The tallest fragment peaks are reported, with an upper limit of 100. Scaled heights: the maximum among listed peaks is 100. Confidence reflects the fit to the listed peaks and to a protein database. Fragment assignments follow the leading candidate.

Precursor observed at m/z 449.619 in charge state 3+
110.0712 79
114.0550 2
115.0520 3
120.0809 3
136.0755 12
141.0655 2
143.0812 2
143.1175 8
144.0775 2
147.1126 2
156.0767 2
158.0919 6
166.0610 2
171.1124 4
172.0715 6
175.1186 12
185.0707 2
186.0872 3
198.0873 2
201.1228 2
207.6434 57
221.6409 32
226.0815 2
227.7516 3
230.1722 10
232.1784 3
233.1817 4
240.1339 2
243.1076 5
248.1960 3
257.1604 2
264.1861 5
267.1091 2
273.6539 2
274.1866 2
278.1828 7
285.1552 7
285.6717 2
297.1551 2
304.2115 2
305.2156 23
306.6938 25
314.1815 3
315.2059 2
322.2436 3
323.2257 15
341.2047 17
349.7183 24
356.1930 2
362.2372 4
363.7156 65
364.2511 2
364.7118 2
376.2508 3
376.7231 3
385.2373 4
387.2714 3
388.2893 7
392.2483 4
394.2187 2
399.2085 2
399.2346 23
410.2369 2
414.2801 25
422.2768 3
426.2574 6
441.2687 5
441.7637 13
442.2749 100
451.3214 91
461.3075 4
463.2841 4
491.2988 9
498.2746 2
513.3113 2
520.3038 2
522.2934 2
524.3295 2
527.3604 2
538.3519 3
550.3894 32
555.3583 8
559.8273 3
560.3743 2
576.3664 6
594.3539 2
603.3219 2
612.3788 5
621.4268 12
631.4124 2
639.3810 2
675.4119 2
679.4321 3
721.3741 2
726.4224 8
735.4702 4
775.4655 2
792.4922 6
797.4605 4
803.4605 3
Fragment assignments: 451.3214 y1, 550.3894 y2, 621.4268 y3, 735.4702 y4, 792.4922 y5, 442.2749 b1, 221.6409 b1^2+, 555.3583 b2, 278.1828 b2^2+, 612.3788 b3, 306.6938 b3^2+, 726.4224 b4, 363.7156 b4^2+, 797.4605 b5, 399.2346 b5^2+, 775.4655 y5-NH3, 414.2801 a1, 527.3604 a2, 143.1175 int(LG-CO), 144.0775 int(GN-CO), 158.0919 int(NA-CO), 171.1124 int(LG), 172.0715 int(GN), 186.0872 int(NA), 243.1076 int(GNA), 285.1552 int(LGN), 356.1930 int(LGNA), 110.0712 imm(H), 305.2156 intact tag
Peptide call: [+304.2071]-HLGNAVK[+304.2071] [0.99]
PTMs: a TMTpro tag on the N-terminus and a TMTpro tag on K7; Calculated mass: 1345.8327 Da; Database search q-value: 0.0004; Taxon: Homo sapiens; Observed mass: 1345.835 Da; Order not shown by the fragments: none

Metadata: The sample under study is from Homo sapiens. Proteolysis was carried out with trypsin. Fragmentation = HCD.